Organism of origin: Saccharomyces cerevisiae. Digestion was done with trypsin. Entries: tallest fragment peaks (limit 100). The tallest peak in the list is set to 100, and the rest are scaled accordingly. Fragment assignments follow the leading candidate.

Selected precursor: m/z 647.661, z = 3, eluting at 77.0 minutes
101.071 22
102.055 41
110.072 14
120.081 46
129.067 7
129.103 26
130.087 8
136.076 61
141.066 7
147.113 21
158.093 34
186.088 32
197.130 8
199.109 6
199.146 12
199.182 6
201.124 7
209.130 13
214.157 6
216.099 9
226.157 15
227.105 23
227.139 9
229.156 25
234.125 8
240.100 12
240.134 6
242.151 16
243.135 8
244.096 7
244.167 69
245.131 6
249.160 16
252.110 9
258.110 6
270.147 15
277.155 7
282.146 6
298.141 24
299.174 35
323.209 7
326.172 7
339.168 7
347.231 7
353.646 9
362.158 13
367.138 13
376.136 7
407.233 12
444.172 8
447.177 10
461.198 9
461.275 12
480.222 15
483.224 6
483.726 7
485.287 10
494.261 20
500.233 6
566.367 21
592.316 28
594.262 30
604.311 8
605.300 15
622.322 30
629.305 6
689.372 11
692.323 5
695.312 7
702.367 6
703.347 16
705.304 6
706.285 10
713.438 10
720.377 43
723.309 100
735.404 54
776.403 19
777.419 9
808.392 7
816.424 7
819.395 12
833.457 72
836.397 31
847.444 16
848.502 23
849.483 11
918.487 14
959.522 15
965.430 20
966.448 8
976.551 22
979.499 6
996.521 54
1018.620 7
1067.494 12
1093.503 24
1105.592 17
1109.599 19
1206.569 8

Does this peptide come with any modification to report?
The answer is no.

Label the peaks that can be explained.
ion	m/z
y1+	147.113
y2+	244.167
y3+	407.233
y4+	494.261
y5+	622.322
y6+	735.404
y7+	848.502
y8+	976.551
y9+	1105.592
b2+	252.110
b3+	367.138
b4+	480.222
b5+	594.262
b6+	723.309
b6++	362.158
b7+	836.397
b8+	965.430
b8++	483.224
b9+	1093.503
b10+	1206.569
y1-H2O+	129.103
y1-NH3+	130.087
y2-H2O+	226.157
y2-NH3+	227.139
y5-H2O+	604.311
y5-NH3+	605.300
y8-NH3+	959.522
b6-H2O+	705.304
b6-NH3+	706.285
b6-NH3++	353.646
a6+	695.312
internal ELEQ	500.233
immonium Q	101.071
immonium E	102.055
immonium H	110.072
immonium Y	136.076
b8++ M+1	483.726

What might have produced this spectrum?
HNDLNELEQLLQSYPK - very high

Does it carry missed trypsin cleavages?
It has none.

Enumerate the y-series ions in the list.
y1, y2, y3, y4, y5, y6, y7, y8 and y9.

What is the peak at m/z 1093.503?
mz=1093.503; ion=b9+; description=the first 9 residues (HNDLNELEQ), charge 1+